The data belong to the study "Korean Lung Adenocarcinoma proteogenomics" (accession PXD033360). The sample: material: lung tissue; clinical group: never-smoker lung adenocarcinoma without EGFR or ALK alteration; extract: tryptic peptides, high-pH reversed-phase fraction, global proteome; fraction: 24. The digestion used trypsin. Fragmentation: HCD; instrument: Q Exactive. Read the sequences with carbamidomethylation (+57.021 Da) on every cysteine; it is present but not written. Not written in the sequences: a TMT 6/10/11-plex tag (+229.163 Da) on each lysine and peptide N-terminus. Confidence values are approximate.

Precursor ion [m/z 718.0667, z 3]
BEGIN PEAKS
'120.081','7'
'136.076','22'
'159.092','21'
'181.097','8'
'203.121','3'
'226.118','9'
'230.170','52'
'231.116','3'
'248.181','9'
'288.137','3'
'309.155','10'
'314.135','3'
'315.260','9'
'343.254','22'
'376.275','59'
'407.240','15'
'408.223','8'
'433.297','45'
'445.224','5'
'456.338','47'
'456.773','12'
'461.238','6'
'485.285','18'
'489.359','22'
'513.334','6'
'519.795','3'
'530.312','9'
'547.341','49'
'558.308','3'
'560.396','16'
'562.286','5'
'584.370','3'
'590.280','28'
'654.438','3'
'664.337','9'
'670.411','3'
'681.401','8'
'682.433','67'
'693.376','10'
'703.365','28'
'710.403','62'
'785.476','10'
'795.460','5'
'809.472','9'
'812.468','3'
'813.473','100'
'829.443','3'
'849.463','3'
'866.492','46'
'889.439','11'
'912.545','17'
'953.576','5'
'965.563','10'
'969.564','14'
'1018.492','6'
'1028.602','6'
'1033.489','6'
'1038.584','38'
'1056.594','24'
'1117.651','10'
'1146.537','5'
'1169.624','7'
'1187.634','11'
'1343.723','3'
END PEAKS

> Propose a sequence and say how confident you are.
ILPEMVGSMVGVYNGK - very strong, 99%

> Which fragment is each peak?
376.28 y(1) | 433.30 y(2) | 547.34 y(3) | 710.40 y(4) | 809.47 y(5) | 866.49 y(6) | 965.56 y(7) | 343.25 b(1) | 456.34 b(2) | 682.43 b(4) | 813.47 b(5) | 912.55 b(6) | 969.56 b(7) | 1056.59 b(8) | 1187.63 b(9) | 1343.72 b(11) | 530.31 y(3)-NH3 | 693.38 y(4)-NH3 | 849.46 y(6)-NH3 | 795.46 b(5)-H2O | 1038.58 b(8)-H2O | 1169.62 b(9)-H2O | 315.26 a(1) | 654.44 a(4) | 785.48 a(5) | 1028.60 a(8) | 203.12 int. MV-CO | 231.12 int. MV | 288.14 int. MVG | 136.08 imm(Y) | 230.17 intact tag

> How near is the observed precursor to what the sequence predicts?
Calculated m/z 718.0685 implies an error of -2.5 ppm.

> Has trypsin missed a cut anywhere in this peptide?
Missed sites: 0.

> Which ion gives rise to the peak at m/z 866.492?
m/z: 866.492 | Ion: y(6) | Description: the last 6 residues (GVYNGK), charge 1+

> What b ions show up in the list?
b1, b2, b4, b5, b6, b7, b8, b9 and b11.